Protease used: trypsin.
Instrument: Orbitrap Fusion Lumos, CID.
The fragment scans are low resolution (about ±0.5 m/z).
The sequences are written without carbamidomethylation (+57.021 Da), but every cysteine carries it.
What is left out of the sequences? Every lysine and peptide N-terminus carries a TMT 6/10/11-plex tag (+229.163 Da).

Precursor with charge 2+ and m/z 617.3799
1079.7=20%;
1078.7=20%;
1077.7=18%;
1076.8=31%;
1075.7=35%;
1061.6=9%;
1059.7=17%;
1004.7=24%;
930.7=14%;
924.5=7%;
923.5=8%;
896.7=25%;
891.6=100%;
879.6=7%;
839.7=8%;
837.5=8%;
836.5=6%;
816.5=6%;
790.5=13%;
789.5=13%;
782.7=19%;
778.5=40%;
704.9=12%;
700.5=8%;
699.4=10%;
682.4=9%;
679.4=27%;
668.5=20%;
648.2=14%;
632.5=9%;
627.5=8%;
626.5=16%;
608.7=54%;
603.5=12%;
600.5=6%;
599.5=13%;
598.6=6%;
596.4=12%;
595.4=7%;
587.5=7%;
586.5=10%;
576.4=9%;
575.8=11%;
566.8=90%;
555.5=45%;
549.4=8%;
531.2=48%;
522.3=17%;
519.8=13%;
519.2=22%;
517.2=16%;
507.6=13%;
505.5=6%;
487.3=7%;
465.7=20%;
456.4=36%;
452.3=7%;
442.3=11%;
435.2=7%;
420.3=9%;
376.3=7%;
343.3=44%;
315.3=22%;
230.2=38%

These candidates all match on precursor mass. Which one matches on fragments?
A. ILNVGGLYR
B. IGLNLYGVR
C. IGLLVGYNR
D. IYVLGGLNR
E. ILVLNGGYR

Candidate E. The b and y ion matches total 6 for A, 4 for B, 7 for C, 5 for D and 13 for E.

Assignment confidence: very strong
Peak labels: {"452.3": "y4", "679.4": "y6", "778.5": "y7", "891.6": "y8", "343.3": "b1", "456.4": "b2", "555.5": "b3", "668.5": "b4", "782.7": "b5", "839.7": "b6", "896.7": "b7", "1059.7": "b8", "435.2": "y4-NH3", "549.4": "y5-NH3", "879.6": "b7-NH3", "315.3": "a1", "608.7": "prec-H2O++"}